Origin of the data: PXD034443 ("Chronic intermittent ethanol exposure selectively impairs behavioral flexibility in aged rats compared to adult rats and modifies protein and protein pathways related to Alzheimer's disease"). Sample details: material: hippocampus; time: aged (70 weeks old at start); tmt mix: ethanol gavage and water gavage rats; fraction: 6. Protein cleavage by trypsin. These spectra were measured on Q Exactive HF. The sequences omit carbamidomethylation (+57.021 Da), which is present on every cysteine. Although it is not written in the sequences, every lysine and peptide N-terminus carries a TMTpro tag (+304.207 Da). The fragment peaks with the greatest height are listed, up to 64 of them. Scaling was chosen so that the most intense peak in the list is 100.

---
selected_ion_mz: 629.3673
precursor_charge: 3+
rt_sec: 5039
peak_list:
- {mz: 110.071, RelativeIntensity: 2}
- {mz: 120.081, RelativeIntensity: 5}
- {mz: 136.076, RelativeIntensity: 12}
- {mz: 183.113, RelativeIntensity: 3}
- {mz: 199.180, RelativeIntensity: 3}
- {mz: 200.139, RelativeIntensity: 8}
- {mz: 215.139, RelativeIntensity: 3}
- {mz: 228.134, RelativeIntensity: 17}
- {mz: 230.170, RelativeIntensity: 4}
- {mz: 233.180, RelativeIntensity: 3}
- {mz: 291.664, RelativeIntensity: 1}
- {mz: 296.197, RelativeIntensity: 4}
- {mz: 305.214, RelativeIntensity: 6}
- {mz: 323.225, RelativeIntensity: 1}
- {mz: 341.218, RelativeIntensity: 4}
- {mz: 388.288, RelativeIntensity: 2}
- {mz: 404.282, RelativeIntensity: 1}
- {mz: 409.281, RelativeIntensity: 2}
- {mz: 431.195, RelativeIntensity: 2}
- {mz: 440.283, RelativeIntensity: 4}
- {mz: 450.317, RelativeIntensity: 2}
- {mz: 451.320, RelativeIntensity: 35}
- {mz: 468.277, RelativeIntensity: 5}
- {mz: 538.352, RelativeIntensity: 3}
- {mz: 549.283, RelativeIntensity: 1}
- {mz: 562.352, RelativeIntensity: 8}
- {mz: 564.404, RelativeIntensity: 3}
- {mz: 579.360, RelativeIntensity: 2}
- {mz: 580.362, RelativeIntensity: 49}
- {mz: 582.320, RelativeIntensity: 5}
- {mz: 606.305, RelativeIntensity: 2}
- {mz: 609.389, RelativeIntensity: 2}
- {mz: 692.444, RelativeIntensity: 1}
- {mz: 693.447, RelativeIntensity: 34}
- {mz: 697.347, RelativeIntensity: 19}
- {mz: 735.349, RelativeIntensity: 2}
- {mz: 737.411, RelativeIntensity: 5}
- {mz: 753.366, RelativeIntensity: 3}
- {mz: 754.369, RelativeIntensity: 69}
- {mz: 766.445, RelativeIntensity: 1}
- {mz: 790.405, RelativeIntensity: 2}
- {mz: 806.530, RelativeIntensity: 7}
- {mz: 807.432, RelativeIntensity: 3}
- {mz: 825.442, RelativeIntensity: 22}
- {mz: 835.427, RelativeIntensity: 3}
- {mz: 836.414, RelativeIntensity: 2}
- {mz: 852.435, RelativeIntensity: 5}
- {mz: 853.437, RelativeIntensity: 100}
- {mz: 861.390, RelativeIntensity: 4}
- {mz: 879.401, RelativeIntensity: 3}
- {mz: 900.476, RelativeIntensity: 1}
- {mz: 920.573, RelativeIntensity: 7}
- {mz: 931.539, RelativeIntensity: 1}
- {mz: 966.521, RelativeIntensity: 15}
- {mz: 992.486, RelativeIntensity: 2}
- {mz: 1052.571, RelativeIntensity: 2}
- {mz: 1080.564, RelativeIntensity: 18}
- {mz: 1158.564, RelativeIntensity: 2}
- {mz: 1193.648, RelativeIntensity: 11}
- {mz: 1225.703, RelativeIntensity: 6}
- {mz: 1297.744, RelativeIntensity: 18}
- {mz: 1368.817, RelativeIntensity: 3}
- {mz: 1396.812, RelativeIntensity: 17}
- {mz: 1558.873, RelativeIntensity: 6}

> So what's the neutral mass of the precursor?
A neutral mass of 1885.080 Da follows from (m/z − 1.00728) × 3.

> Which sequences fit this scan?
1) YNDGVINLLEK 0.99

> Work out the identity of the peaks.
136.076 = Y immonium | 200.139 = internal IN-CO | 228.134 = internal IN | 305.214 = cleaved tag | 341.218 = internal INL | 440.283 = a1 | 451.320 = y1 | 468.277 = b1 | 562.352 = y2-H2O | 580.362 = y2 | 582.320 = b2 | 693.447 = y3 | 697.347 = b3 | 754.369 = b4 | 806.530 = y4 | 825.442 = a5 | 835.427 = b5-H2O | 836.414 = b5-NH3 | 853.437 = b5 | 920.573 = y5 | 966.521 = b6 | 1052.571 = a7 | 1080.564 = b7 | 1193.648 = b8

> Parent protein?
Clathrin coat assembly protein AP180 (Snap91, Q05140), residues 211 to 221.

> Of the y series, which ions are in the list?
y1, y2, y3, y4 and y5.